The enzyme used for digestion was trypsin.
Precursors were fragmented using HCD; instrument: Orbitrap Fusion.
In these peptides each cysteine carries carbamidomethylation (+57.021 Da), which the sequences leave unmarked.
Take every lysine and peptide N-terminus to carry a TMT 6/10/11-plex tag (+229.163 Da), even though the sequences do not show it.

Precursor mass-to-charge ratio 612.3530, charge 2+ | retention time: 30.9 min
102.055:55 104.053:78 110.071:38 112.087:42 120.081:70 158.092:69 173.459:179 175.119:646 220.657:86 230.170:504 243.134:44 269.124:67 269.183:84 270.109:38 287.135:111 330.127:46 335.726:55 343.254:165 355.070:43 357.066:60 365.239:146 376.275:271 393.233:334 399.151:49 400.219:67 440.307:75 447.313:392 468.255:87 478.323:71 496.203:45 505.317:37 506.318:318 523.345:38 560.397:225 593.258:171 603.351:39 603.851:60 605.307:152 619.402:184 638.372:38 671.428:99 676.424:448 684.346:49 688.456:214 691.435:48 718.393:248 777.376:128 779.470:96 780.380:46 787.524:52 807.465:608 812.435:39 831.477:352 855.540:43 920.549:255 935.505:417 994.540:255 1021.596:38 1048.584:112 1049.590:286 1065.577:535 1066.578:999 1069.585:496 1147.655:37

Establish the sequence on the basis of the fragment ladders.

The 2+ precursor ion, m/z 612.3530, has neutral mass 1222.691 Da.

The y-ion series, read from the C-terminus, with a start of 19.018 (water plus a proton):
y1 175.119: +156.101 = R
y 605.307: +430.188 = a gap, left open
y 718.393: +113.086 = L/I
y 831.477: +113.084 = L/I
From the end of the y ladder to the whole peptide (MH+): 392.22 = Y with the terminal +229.16

For the b series, read from the N-terminus and start from a proton (1.007):
b1 393.233: +392.226 = Y with the terminal +229.16
b2 506.318: +113.085 = L/I
b3 619.402: +113.084 = L/I
b4 676.424: +57.022 = G
b5 807.465: +131.041 = M
b6 920.549: +113.084 = L/I
b7 1049.590: +129.041 = E
Remainder from the last b ion to MH+ minus water: 156.10 = R

Matched to YIIGMLER, 1222.695 Da calc. Telling L from I takes more than these masses.

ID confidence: 99%
What each peak is: 175.12 is y1; 605.31 is y5; 718.39 is y6; 831.48 is y7; 393.23 is b1; 506.32 is b2; 619.40 is b3; 676.42 is b4; 807.47 is b5; 920.55 is b6; 1049.59 is b7; 158.09 is y1-NH3; 287.14 is y2-NH3; 400.22 is y3-NH3; 365.24 is a1; 478.32 is a2; 779.47 is a5; 1021.60 is a7; 603.35 is precursor-H2O++; 243.13 is LE internal; 102.06 is imm E; 104.05 is imm M; 112.09 is imm R-NH3; 230.17 is tag ion
Further peaks fit a co-eluting peptide: LPPPGEDLVQLAK (3+), giving 376.28 is y1; 440.31 is b2; 447.31 is y2; 560.40 is y3; 688.46 is y4; 691.44 is b5; 787.52 is y5; 935.51 is b7; 1048.58 is b8; 1147.66 is b9